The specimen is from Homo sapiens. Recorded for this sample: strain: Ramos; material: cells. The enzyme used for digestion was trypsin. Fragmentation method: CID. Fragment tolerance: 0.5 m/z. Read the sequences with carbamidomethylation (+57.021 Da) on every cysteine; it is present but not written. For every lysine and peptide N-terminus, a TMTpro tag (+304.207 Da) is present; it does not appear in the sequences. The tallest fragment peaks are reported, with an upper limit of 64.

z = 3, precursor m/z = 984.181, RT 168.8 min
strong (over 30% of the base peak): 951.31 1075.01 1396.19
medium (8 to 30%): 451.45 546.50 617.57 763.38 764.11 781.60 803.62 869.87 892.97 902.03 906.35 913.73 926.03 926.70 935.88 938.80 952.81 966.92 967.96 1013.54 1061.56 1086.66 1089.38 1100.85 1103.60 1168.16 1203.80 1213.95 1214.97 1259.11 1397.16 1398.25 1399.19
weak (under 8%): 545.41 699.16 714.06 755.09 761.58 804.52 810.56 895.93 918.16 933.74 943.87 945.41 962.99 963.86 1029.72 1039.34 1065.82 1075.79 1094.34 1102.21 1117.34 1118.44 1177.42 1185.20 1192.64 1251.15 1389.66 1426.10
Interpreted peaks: {"y4": 545.41, "y11^2": 699.16, "y12^2": 763.38, "y14^2": 869.87, "y15^2": 926.03, "y18^2": 1075.01, "b2": 546.50, "b3": 617.57, "b4": 803.62, "b7": 1100.85, "b8": 1213.95, "b10": 1426.10, "y18-18^2": 1065.82, "b4 M+1": 804.52, "b8 M+1": 1214.97}
Leading candidate: LQAWPAELPDEFFELTVDDVRR (very likely)
PTMs: only the fixed ones
Calculated mass: 2949.5197 Da
Bonds covered: 8 of 21
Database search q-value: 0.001
Protein match: Tether containing UBX domain for GLUT4 (ASPSCR1, Q9BZE9)
Organism: Homo sapiens
Neutral mass: 2949.521 Da